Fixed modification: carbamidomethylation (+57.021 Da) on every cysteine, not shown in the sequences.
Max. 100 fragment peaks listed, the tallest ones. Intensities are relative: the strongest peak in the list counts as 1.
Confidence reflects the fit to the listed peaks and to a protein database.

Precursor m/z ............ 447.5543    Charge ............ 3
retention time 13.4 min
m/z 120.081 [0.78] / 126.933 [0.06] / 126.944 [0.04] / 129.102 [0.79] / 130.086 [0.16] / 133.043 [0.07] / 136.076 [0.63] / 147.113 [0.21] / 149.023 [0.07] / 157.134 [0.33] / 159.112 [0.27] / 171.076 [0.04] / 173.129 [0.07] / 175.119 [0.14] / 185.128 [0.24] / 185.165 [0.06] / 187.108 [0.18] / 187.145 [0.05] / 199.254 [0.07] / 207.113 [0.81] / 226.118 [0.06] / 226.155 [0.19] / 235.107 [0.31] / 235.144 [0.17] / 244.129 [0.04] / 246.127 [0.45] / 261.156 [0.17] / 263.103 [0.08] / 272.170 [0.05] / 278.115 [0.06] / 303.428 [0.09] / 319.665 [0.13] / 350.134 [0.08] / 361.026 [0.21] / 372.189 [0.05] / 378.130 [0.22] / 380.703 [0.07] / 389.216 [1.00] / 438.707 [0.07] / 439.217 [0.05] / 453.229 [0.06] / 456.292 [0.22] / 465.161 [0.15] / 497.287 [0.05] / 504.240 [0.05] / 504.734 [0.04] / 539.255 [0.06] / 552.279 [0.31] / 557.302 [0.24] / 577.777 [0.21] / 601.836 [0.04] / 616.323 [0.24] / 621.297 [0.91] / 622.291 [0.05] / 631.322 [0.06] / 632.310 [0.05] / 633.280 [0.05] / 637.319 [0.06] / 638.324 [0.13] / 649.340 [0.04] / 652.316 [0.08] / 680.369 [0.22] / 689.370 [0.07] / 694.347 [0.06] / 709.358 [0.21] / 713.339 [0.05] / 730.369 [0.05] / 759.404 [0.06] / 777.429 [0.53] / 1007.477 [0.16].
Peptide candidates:
1. VSFDDPKYQNK [very strong]
Mods: none
Chemical formula: C60H89N15O20
Precursor error: +0.2 ppm
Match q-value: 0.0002
Order taken from the database: none
Assignments: Imm-F = 120.08, y1-H2O = 129.10, y1-NH3 = 130.09, Imm-Y = 136.08, y1 = 147.11, a2 = 159.11, b2 = 187.11, SF-CO internal = 207.11, PK internal = 226.16, SF internal = 235.11, y2-NH3 = 244.13, y2 = 261.16, FD internal = 263.10, SFD internal = 350.13, y3-NH3 = 372.19, FDD internal = 378.13, y6-NH3^2 = 380.70, y3 = 389.22, SFDD internal = 465.16, y8^2 = 504.24, y4 = 552.28, y9^2 = 577.78, y10^2 = 621.30, PKYQN internal = 631.32, y5 = 680.37, y6 = 777.43, y8 = 1007.48

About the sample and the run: Digest: trypsin. Fragmented by HCD.